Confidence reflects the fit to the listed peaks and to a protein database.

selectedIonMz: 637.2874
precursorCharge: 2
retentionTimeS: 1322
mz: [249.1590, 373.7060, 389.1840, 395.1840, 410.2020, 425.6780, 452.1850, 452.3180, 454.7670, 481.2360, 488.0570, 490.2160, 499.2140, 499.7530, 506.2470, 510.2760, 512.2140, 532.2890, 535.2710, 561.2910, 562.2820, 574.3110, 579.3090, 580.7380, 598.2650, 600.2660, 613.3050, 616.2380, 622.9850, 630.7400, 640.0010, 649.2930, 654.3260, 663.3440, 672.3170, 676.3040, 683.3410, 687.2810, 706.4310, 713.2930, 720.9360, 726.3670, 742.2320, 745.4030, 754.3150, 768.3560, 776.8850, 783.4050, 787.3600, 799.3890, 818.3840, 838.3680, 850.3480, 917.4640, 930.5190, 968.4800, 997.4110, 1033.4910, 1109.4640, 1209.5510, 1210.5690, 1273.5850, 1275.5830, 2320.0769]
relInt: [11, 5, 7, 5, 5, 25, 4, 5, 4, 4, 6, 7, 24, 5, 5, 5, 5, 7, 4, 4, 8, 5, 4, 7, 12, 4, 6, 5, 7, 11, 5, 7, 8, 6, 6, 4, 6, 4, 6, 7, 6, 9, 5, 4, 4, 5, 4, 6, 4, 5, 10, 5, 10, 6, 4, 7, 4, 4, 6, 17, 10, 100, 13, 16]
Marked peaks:
* 249.1590 = a2+
* 425.6780 = y6++
* 490.2160 = y7-H2O++
* 499.2140 = y7++
* 561.2910 = b4+
* 598.2650 = y4+
* 649.2930 = y5-CH4SO+
* 676.3040 = b5+
* 713.2930 = y5+
* 850.3480 = y6+
* 997.4110 = y7+
Rank 1: YIFHN(deam)FM(ox)ER
Confidence: 0.99
Molecular formula: C59H80N14O16S; Monoisotopic mass: 1272.5597 Da; Error: +0.4 ppm; Backbone bonds with an ion: 4 of 8; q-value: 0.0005; Protein: Inter-alpha-trypsin inhibitor heavy chain H4 (ITIH4, Q14624); Location: 538-546; Organism: Homo sapiens; Observed mass: 1272.560 Da; Order taken from the database: Y1-I2, F6-R9

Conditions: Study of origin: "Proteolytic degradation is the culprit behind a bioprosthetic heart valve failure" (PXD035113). This one is from Homo sapiens. The study asks which factors drive structural valve deterioration of bioprosthetic heart valves fixed with ethylene glycol diglycidyl ether (EGDE) instead of glutaraldehyde. Proteomes of EGDE-treated bioprosthetic valves explanted because of structural valve deterioration were compared with native aortic valves excised for calcific aortic valve disease. The proteins had been digested by trypsin. Note that the instrument was maXis.